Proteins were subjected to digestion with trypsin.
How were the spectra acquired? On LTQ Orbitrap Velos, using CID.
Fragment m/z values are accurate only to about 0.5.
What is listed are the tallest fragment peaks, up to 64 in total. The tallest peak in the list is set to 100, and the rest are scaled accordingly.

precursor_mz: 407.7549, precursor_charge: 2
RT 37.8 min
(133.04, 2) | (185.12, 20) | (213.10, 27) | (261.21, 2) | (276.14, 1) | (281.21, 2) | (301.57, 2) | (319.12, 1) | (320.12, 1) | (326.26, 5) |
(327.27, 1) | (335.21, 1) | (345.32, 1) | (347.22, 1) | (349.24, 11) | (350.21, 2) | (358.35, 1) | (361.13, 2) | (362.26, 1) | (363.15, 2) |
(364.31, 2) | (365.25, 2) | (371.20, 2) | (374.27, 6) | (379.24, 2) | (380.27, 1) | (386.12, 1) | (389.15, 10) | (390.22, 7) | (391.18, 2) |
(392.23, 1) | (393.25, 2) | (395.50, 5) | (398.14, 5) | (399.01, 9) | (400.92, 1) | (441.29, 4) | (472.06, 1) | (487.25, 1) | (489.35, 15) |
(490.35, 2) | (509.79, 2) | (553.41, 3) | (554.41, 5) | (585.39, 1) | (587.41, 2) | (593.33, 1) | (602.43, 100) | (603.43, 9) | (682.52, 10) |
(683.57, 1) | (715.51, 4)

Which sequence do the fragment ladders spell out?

A precursor at m/z 407.7549 with charge 2+ means a neutral mass of 813.495 Da.

y ladder, read from the C-terminal end, beginning with water plus a proton (19.018):
y1 133.04: +114.02 = N
y2 261.21: +128.17 = K/Q
y3 374.27: +113.06 = L/I
y4 489.35: +115.08 = D
y5 602.43: +113.08 = L/I
y6 715.51: +113.08 = L/I
MH+ minus the last y ion: 98.99 = V

We read the b series from the N-terminus, starting from a proton (1.007):
b2 213.10: +212.09 = a gap consistent with D + P, or L/I + V
b3 326.26: +113.16 = L/I
b4 441.29: +115.03 = D
b5 554.41: +113.12 = L/I
b6 682.52: +128.11 = K/Q
Whole peptide (MH+, less water) minus the last b ion: 113.97 = N

The peptide comes out as VLLDLKN, calculated mass 813.496 Da. The steps do not tell L from I or K from Q, so the letters chosen there are not shown by the ladders.

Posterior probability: 99%
Assigned peaks:
602.43 → y5
213.10 → b2
185.12 → a2
489.35 → y4
349.24 → y6-H2O^2
682.52 → b6
399.01 → p-H2O^2
603.43 → y5+i
374.27 → y3
554.41 → b5
326.26 → b3
715.51 → y6
441.29 → b4
133.04 → y1
261.21 → y2
490.35 → y4+i
683.57 → b6+i